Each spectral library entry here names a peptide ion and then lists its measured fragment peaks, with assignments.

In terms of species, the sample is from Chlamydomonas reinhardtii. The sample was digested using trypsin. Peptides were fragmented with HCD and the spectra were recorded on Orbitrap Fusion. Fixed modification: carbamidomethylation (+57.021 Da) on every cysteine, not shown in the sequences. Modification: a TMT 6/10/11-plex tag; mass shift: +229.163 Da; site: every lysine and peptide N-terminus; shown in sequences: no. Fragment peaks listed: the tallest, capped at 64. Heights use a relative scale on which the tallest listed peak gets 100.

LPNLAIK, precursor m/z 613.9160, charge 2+
173.150 2
173.481 2
176.160 2
212.103 3 PN internal
230.170 33 intact tag
314.258 1
315.260 26 a1
325.187 3 PNL internal
342.253 2
343.255 58 b1
376.276 17 y1
396.224 4 PNLA internal
442.794 5 y6(2+)
489.361 12 y2
509.307 2 PNLAI internal
554.349 4 b3
560.398 14 y3
604.915 2 precursor-18(2+)
605.404 7 precursor-17(2+)
639.442 3 a4
667.435 6 b4
673.482 6 y4
727.448 3
729.458 1
730.456 2
738.472 7 b5
770.501 1 y5-17
787.525 5 y5
798.500 1
851.558 5 b6
867.551 2 y6-17
869.576 2
883.578 3
884.579 100 y6
997.660 7
1051.671 1
1052.672 1
1068.708 1
1069.697 23
1072.708 20
Conf.: almost certain

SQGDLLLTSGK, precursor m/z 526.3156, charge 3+
120.080 19
136.075 8
173.461 13
173.480 28
175.120 50
214.119 15
230.171 36 intact tag
248.180 12
272.172 46
288.203 15
344.250 10
376.275 55 y1
401.287 32
415.228 10
422.241 8
433.299 60 y2
447.315 9
461.730 12
463.306 9
473.330 40
476.812 12
490.960 12
491.291 21
493.768 100
500.353 9
504.741 20
505.972 8
517.734 10
520.332 52 y3
535.251 18
535.764 10
548.338 12
601.360 18
602.353 9
617.306 58 b4
618.318 12
621.390 60
622.385 11
646.389 12
687.374 14
699.397 9
711.409 8
712.407 8
715.362 25
717.448 11 y5-17
730.394 98 b5
732.409 8
734.466 16 y5
742.416 11
749.417 15
768.376 24
779.368 19
802.452 11
815.485 12 a6
839.420 25
843.479 91 b6
844.493 35
845.481 8
877.381 10
893.548 9
894.542 10
897.547 11
956.566 15 b7
1029.521 14
Conf.: almost certain

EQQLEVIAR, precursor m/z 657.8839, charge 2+
112.087 3 immonium R-17
136.076 3
158.092 5 y1-17
169.098 4
173.150 4
173.471 4
175.119 41 y1
229.130 10 y2-17
230.170 24 intact tag
246.156 8 y2
308.170 3
329.240 2
331.220 9 a1
342.211 6 y3-17
359.209 15 b1
364.711 6
376.277 10
429.232 10
458.309 19 y4
478.769 4
487.270 10 b2
535.332 3
544.337 4
587.347 9 y5
593.387 3
608.389 8
615.330 23 b3
616.325 5
624.387 3
625.391 5
625.847 3
626.346 11
635.383 3
636.876 3
648.879 13 precursor-18(2+)
649.374 21 precursor-17(2+)
700.434 11 y6
728.415 18 b4
761.399 3
787.490 4
788.496 5
828.497 9 y7
829.468 7 a5
840.437 3 b5-17
846.482 2
856.463 4
857.459 67 b5
874.497 4
928.533 4 a6
938.534 4 y8-18
939.522 6 y8-17
956.536 73 b6
982.463 3
999.504 2
1041.625 3
1068.606 3
1069.612 23 b7
1085.598 15
1140.642 18 b8
1142.620 6
1143.614 7
1157.632 41
1159.645 54
1160.642 100
Conf.: almost certain